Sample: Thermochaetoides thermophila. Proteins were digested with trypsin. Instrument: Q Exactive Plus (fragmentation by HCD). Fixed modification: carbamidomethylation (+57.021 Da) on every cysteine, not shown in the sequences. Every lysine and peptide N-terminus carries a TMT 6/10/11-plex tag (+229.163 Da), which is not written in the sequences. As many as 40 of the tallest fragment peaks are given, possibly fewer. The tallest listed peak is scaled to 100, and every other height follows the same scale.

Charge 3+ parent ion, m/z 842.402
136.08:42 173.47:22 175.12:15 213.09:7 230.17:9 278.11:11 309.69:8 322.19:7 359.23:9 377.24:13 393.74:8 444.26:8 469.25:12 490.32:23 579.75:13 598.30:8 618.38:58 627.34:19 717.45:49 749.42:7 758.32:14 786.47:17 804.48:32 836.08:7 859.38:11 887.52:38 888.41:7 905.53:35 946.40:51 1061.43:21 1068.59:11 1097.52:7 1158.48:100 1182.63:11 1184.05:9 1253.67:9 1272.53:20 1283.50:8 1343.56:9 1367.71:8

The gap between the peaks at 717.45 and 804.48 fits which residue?
It works out to 87.03, which fits serine (S) (residue mass 87.03).

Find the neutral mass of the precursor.
2524.184 Da = 3 × (m/z − 1.00728).

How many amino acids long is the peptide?
It has 19 residues.

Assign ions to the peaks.
y1 +R at 175.12, y2 +F at 322.19, y3 +F at 469.25, y4 +E at 598.30, y5 +C at 758.32, y6 +T at 859.38, y7 +S at 946.40, y8 +D at 1061.43, y9 +P at 1158.48, y9^2 at 579.75, y10 +N at 1272.53, y11 +A at 1343.56, b1 +F at 377.24, b2 +I at 490.32, b3 +Q at 618.38, b4 +V at 717.45, b5 +S at 804.48, b6 +T at 905.53, b7 +Y at 1068.59, b8 +N at 1182.63, b9 +A at 1253.67, b10 +N at 1367.71, b5-18 at 786.47, b6-18 at 887.52, internal-PD at 213.09, internal-YN at 278.11, Y immonium at 136.08, whole tag at 230.17

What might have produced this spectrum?
FIQVSTYNANPDSTCEFFR (0.99)

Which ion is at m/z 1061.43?
m/z 1061.43: y8, the last 8 residues (DSTCEFFR), charge 1+.

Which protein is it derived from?
NADH dehydrogenase (Ubiquinone)-like protein (CTHT_0048740, G0SB35, Chaetomium thermophilum), residues 152 to 170.